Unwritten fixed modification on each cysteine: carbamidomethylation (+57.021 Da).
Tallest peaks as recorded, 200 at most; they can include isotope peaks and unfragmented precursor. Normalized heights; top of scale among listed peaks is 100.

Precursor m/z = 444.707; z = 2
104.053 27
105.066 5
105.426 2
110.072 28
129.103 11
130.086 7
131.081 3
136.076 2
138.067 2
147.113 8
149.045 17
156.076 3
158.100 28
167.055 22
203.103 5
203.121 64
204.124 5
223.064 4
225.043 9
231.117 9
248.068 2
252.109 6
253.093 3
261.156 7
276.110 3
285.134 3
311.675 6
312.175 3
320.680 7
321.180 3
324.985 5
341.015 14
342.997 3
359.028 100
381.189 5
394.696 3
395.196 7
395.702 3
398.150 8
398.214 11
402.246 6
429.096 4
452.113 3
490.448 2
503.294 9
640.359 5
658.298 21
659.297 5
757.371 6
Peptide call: MVMEHNK (0.99)
Modified residues: none; Chemical formula: C36H61N11O11S2; Matched intensity: 42%; From protein: Cystein proteinase inhibitor protein salarin (salarin, Q70SU8); Residues: 304-310; Protein's organism: Salmo salar; Precursor neutral mass: 887.399 Da; Order not shown by the fragments: M3-E4
Fragment assignments: y1 147.11, y2 261.16, y3 398.21, y5 658.30, y6 757.37, b2 231.12, y1-H2O 129.10, y1-NH3 130.09, y3-NH3 381.19, a2 203.12, int. MEH 398.15, Imm-M 104.05, Imm-H 110.07, a2 iso1 204.12, y5 iso1 659.30

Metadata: The sample under study is from Salmo salar. Sample details: material: blood serum. Digestion was done with trypsin. The measurements used Q Exactive as the mass spectrometer and HCD for fragmentation.